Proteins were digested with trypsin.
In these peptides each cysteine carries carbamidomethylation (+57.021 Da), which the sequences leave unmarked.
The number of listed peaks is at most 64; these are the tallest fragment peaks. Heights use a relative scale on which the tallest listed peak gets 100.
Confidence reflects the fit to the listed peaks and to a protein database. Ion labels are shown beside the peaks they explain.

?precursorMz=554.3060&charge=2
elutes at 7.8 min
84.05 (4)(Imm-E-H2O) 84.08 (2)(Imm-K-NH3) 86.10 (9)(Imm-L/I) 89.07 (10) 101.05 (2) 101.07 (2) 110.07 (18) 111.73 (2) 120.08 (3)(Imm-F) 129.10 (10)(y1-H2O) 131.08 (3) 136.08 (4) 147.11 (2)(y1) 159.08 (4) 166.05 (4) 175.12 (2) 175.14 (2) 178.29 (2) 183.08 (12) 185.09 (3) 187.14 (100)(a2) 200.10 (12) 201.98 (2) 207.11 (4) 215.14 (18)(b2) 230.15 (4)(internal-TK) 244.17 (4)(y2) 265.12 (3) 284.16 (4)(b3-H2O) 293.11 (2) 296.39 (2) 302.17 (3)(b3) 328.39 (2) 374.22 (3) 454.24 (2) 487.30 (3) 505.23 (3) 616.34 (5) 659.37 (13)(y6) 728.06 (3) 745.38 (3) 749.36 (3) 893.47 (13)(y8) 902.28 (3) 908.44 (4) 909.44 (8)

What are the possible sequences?
TISFGETKPK (0.99)